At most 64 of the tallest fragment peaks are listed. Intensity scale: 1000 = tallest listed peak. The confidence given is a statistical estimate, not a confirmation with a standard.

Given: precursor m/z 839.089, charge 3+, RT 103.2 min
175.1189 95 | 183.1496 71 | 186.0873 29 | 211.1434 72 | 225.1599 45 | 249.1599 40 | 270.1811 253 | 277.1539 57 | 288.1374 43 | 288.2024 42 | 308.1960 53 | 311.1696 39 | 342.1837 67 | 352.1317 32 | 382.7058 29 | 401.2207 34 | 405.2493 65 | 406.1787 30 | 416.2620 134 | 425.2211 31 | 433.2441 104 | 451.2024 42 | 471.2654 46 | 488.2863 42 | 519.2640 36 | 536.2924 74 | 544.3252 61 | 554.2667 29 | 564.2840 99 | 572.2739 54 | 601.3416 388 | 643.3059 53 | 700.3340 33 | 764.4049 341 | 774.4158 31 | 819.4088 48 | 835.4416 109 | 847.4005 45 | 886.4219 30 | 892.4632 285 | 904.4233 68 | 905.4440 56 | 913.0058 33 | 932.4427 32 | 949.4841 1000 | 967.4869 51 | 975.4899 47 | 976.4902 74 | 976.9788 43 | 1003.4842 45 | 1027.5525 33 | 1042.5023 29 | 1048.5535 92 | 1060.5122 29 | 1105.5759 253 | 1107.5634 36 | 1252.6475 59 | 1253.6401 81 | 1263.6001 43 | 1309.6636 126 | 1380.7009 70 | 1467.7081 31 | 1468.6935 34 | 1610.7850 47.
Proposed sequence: GVLYMPLMTEAGFGVGGAYGQGALR
Conf.: secure, 99%
Explained intensity: 79% | Protein match: Ysc84 actin-binding domain-containing protein (Pden_3808, A1B8N0) | Species: Paracoccus denitrificans | Order not fixed by the main ion series: G1-L3, P6-L7, T9-E10, G22-A23
Assignments: {"949.4841": "y10", "601.3416": "y6", "764.4049": "y7", "892.4632": "y9", "270.1811": "b3", "1105.5759": "y12", "416.2620": "y4", "1309.6636": "y14", "835.4416": "y8", "433.2441": "b4", "564.2840": "b5", "175.1189": "y1", "1048.5535": "y11", "1253.6401": "y13 iso1", "536.2924": "a5", "976.4902": "y20(2+)", "211.1434": "internal PL", "183.1496": "internal PL-CO", "1380.7009": "y15", "342.1837": "internal MPL", "405.2493": "a4", "544.3252": "y5", "1252.6475": "y13", "277.1539": "internal LY", "572.2739": "internal PLMTE", "967.4869": "y20-H2O(2+)", "1610.7850": "y17", "1263.6001": "b12", "288.2024": "y2", "249.1599": "internal LY-CO", "1467.7081": "b14", "774.4158": "b7", "382.7058": "y7(2+)", "186.0873": "internal GQ"}

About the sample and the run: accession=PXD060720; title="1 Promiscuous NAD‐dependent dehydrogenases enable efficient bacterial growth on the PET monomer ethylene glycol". Species: Paracoccus denitrificans SD1. Experimental condition: material: cells. Protease used: trypsin. Mass spectrometer: Orbitrap Exploris 480. Fragmentation method: HCD.